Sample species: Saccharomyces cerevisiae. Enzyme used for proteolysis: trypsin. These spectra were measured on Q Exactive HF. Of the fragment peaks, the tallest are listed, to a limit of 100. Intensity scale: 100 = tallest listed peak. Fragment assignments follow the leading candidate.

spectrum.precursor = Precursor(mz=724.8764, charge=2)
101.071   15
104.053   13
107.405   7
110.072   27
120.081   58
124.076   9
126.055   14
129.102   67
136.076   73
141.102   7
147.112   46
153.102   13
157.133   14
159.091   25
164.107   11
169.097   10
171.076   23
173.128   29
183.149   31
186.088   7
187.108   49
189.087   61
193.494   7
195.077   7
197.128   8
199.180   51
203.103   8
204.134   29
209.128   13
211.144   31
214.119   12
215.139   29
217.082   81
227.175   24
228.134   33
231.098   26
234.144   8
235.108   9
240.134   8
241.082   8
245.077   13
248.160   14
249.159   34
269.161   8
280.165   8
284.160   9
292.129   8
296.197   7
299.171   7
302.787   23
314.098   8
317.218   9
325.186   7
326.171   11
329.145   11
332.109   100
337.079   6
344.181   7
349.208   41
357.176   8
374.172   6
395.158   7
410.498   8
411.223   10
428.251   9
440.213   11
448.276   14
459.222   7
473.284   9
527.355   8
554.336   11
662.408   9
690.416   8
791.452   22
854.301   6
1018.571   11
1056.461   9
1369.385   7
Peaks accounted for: 332.109 (b3), 217.082 (b2), 129.102 (y1-H2O), 189.087 (a2), 147.112 (y1), 349.208 (y3), 791.452 (y7), 248.160 (y2), 448.276 (y4), 1018.571 (y9), 329.145 (internal DVN), 326.171 (internal LET-H2O), 662.408 (y6), 357.176 (internal NLE), 314.098 (b3-H2O), 344.181 (internal LET)
Best match: SEDVNLETLVTTK
Probability correct: 99%
Mods: none
Calculated mass: 1447.7406 Da
Error: -1.6 ppm
Explained intensity: 34%
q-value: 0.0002
Protein: 26S proteasome regulatory subunit 4 homolog (RPT2, P40327)
Protein positions: 372-384
Measured neutral mass: 1447.738 Da